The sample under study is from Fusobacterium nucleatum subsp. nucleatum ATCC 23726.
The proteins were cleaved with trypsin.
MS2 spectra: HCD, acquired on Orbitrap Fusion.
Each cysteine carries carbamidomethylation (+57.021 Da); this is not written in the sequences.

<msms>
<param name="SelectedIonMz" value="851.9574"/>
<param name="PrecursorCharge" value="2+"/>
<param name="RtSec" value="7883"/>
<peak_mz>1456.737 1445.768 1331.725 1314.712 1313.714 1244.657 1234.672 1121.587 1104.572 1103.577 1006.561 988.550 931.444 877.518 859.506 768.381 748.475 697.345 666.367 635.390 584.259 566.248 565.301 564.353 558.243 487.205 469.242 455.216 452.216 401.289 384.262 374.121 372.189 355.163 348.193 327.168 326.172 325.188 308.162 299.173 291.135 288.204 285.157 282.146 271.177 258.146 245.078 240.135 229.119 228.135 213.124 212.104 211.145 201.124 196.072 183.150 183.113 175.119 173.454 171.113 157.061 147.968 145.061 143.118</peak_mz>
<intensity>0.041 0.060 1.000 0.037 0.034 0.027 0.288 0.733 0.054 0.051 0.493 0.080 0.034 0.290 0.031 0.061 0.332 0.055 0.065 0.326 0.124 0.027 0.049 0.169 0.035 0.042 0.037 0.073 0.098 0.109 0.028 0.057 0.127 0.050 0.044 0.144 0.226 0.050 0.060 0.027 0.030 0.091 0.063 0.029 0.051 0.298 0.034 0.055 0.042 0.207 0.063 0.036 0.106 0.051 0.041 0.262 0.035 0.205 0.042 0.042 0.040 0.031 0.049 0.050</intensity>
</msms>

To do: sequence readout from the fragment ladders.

The precursor has m/z 851.9574 and charge 2+, which gives a neutral mass of 1701.900 Da.

The y series is read from the C-terminus and starts from water plus a proton (19.018):
y1 175.119: +156.101 = R
y2 288.204: +113.085 = L/I
y3 401.289: +113.085 = L/I
y4 564.353: +163.064 = Y
y5 635.390: +71.037 = A
y6 748.475: +113.085 = L/I
y7 877.518: +129.043 = E
y8 1006.561: +129.043 = E
y9 1121.587: +115.026 = D
y10 1234.672: +113.085 = L/I
y11 1331.725: +97.053 = P
y12 1445.768: +114.043 = N
What is left from the last y ion to MH+: 257.14 = perhaps E + K, or R + T (order unknown)

The b series goes from the N-terminus, and its starting value is a proton (1.007):
b2 145.061: +144.054 = perhaps G + S (order unknown)
b3 258.146: +113.085 = L/I
b4 372.189: +114.043 = N
b5 469.242: +97.053 = P

Together the steps give <gap 144.054>LNPLDEELAYLLR, with each open stretch written as its mass. Each L may be isoleucine.

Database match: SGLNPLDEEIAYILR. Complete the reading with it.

SG accounts for the 144.054 gap (calc. 144.053).
Calculated mass 1701.894 Da; observed 1701.900 Da.

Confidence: 0.99
Annotated peaks:
y(11): 1331.725
y(9): 1121.587
y(8): 1006.561
y(6): 748.475
y(5): 635.390
b(3): 258.146
y(7): 877.518
y(10): 1234.672
internal PL-CO: 183.150
internal PLD: 326.172
internal LN: 228.135
y(1): 175.119
y(4): 564.353
b(4): 372.189
internal PLDEE: 584.259
y(3): 401.289
internal PL: 211.145
b(5)-NH3: 452.216
y(2): 288.204
y(8)-H2O: 988.550
internal PLDE: 455.216
y(11)++: 666.367
internal GLN: 285.157
y(12): 1445.768
internal DEE: 374.121
b(3)-H2O: 240.135
internal PLDEEI: 697.345
y(9)-H2O iso1: 1104.572
y(2)-NH3: 271.177
internal LD-CO: 201.124
y(9)-H2O: 1103.577
internal LNP: 325.188
b(4)-NH3: 355.163
internal GL-CO: 143.118
b(6)-NH3: 565.301
b(2): 145.061
internal IAY: 348.193
internal LDEE: 487.205
internal LD: 229.119
internal GL: 171.113
y(11)-H2O iso1: 1314.712
b(5): 469.242
internal NP: 212.104
y(11)-H2O: 1313.714
internal DE: 245.078
y(7)-H2O: 859.506
y(3)-NH3: 384.262